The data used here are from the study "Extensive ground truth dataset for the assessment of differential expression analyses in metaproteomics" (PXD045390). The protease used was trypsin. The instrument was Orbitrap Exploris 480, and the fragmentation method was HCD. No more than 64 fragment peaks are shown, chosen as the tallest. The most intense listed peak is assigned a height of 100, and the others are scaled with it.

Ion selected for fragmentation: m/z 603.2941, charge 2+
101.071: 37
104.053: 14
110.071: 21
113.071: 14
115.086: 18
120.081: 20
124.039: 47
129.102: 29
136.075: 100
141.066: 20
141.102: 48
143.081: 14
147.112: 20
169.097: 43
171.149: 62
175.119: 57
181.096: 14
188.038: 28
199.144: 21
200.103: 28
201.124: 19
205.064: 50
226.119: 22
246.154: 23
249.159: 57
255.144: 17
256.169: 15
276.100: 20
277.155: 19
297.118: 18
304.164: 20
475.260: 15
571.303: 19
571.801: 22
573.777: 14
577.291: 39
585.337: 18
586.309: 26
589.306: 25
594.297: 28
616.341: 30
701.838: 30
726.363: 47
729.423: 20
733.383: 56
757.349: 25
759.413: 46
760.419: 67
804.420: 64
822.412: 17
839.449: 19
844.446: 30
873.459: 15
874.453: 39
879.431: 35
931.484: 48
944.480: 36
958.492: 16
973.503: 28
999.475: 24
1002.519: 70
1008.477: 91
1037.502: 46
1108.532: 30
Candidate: PAGTGGTM[Oxidation]TQIR (90%)
Calculated mass: 1204.5870 Da; Bonds covered: 6 of 11; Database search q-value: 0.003; Residues whose order the peaks leave open: G6-I11
Labelled peaks: y_1 175.119; y_7 822.412; y_8 879.431; y_10 1037.502; y_11 1108.532; b_2 169.097; b_3 226.119; y_10-CH4SO 973.503; a_2 141.102; prec-CH4SO^2 571.303; prec-H2O^2 594.297; imm Q 101.071; imm M 104.053; prec-CH4SO^2 iso1 571.801